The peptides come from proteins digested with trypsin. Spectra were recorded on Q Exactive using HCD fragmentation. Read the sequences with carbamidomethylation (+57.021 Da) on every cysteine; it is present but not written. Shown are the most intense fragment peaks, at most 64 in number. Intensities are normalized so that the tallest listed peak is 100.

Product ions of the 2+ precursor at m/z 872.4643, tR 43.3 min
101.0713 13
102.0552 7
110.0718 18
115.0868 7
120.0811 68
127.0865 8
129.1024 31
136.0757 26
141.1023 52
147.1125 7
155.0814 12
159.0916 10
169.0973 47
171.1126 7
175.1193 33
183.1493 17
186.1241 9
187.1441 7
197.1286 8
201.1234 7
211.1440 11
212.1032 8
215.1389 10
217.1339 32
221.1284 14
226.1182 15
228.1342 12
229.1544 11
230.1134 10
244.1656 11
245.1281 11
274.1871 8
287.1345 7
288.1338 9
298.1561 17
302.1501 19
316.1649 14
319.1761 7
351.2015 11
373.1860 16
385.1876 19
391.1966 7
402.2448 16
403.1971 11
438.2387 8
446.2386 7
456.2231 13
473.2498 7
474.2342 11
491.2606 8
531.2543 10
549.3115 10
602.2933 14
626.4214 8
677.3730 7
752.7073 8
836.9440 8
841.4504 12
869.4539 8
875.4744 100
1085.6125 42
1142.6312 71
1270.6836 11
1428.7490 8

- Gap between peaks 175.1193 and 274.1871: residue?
  The spacing comes out at 99.0678. That corresponds to valine (V), residue mass 99.0684.

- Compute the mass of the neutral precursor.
  It is 1742.914 Da, since (m/z − 1.00728) × 2 gives that value.

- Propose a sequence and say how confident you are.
    APFGTQGPIPTQFGAVR [0.99]

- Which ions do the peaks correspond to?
  immonium Q at 101.0713 | immonium F at 120.0811 | int. GP-CO at 127.0865 | a2 at 141.1023 | int. GP at 155.0814 | b2 at 169.0973 | int. AV at 171.1126 | y1 at 175.1193 | int. PI-CO at 183.1493 | int. PI at 211.1440 | int. TQ-H2O at 212.1032 | int. PF-CO at 217.1339 | int. GAV at 228.1342 | int. TQ at 230.1134 | int. PF at 245.1281 | y2 at 274.1871 | int. GTQ at 287.1345 | b3-H2O at 298.1561 | int. PFG at 302.1501 | b3 at 316.1649 | b4 at 373.1860 | y4 at 402.2448 | int. PFGT at 403.1971 | y8++ at 438.2387 | a5 at 446.2386 | b5-H2O at 456.2231 | b5 at 474.2342 | int. PFGTQ at 531.2543 | y5 at 549.3115 | b6 at 602.2933 | y6 at 677.3730 | y16++ at 836.9440 | a9 at 841.4504 | b9 at 869.4539 | y8 at 875.4744 | y10 at 1085.6125 | y11 at 1142.6312 | y12 at 1270.6836 | y14 at 1428.7490

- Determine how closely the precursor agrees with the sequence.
  By calculation the m/z is 872.4625, which means an error of +2.1 ppm.

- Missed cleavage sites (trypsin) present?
  No missed sites.

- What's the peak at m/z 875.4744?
  The annotation at m/z 875.4744 is y8, which stands for the last 8 residues (PTQFGAVR), charge 1+.

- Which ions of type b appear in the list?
  b2, b3, b4, b5, b6 and b9.